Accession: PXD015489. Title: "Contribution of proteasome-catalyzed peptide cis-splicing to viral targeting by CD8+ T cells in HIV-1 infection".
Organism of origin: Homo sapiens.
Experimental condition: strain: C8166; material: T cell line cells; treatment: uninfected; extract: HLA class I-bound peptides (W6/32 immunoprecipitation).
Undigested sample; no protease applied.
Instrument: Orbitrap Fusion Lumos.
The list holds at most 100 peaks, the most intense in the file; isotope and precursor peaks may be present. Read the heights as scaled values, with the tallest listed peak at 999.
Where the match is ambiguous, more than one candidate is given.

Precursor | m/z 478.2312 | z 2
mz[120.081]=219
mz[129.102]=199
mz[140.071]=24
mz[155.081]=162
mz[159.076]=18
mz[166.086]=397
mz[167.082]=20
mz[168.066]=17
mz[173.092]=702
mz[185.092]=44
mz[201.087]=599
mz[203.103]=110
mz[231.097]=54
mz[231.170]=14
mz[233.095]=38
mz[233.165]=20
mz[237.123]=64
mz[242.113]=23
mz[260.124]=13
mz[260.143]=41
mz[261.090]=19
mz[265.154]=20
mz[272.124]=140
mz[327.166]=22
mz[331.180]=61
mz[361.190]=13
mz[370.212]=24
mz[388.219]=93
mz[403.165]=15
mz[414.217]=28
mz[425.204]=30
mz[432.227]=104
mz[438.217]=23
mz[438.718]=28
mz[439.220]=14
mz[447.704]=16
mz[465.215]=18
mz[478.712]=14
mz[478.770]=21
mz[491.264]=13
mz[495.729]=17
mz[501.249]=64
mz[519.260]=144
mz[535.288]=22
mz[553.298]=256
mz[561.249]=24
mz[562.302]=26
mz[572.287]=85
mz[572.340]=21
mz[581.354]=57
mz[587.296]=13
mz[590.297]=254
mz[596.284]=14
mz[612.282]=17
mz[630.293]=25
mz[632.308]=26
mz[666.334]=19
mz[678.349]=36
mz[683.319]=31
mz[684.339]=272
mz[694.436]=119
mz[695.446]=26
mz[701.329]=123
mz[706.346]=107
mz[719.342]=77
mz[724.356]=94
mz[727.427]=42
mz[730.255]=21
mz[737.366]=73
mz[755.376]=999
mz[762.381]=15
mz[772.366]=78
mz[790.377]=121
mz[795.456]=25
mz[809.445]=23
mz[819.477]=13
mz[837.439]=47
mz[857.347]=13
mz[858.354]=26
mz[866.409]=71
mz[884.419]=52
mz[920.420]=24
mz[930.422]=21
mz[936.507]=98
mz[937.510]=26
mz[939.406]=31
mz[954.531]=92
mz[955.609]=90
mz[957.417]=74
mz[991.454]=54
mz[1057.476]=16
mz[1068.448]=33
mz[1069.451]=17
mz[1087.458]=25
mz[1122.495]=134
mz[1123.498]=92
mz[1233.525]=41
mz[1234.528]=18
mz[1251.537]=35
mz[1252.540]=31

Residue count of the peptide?
Residues: 9.

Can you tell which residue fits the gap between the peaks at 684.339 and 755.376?
Gap 71.037: alanine (A), residue mass 71.037.

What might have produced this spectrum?
AEAMKTSAF
Estimated probability: 0.99

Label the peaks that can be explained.
166.09 [y1] | 237.12 [y2] | 425.20 [y4] | 553.30 [y5] | 684.34 [y6] | 755.38 [y7] | 884.42 [y8] | 201.09 [b2] | 272.12 [b3] | 403.17 [b4] | 632.31 [b6] | 719.34 [b7] | 790.38 [b8] | 535.29 [y5-H2O] | 666.33 [y6-H2O] | 737.37 [y7-H2O] | 866.41 [y8-H2O] | 701.33 [b7-H2O] | 772.37 [b8-H2O] | 173.09 [a2] | 762.38 [a8] | 159.08 [int. SA] | 242.11 [int. TSA-H2O] | 260.12 [int. TSA] | 260.14 [int. MK] | 331.18 [int. AMK] | 361.19 [int. MKT] | 388.22 [int. KTSA] | 432.23 [int. AMKT] | 120.08 [imm. F]

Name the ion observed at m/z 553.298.
m/z: 553.298 | Ion: y5 | Description: the last 5 residues (KTSAF), charge 1+

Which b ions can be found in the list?
b2, b3, b4, b6, b7 and b8.